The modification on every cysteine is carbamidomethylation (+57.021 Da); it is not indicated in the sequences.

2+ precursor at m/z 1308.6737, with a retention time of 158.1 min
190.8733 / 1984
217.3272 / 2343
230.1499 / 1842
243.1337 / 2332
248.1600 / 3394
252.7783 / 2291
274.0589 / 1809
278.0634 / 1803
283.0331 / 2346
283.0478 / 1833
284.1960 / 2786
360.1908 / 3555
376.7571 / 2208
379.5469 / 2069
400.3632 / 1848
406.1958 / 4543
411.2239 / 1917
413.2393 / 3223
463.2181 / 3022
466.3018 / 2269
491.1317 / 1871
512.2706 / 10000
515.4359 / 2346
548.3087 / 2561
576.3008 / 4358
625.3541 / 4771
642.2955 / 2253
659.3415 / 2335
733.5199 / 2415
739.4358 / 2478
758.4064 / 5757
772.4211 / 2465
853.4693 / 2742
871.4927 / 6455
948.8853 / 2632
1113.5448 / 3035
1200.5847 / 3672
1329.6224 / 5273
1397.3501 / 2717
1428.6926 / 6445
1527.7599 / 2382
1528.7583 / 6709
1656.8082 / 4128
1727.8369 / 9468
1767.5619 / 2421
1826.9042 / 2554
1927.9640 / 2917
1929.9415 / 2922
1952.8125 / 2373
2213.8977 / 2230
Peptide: GILEYLTVAEVVESMEDLITYTK
How sure: secure
Mods: none; Backbone bonds with an ion: 17 of 22; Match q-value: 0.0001; Taxon: Sparus aurata; Measured neutral mass: 2615.333 Da; Residues the ladder does not order: G1-L3, M15-E16, D17-L18, T22-K23
Marked peaks: 230.15 y2-H2O; 243.13 LE internal; 248.16 y2; 284.20 b3; 406.20 LEY internal; 411.22 y3; 413.24 b4; 512.27 y4; 548.31 a5; 576.30 b5; 625.35 y5; 772.42 b7-H2O; 853.47 y7; 871.49 b8-H2O; 1113.54 y9; 1200.58 y10; 1329.62 y11; 1428.69 y12; 1527.76 y13; 1656.81 y14; 1727.84 y15; 1826.90 y16; 1927.96 y17

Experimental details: Sample organism: Sparus aurata. Recorded for this sample: material: liver; trial: net handling; time: 45 days. For digestion, trypsin was used. The mass spectrometer used for acquisition was Q Exactive.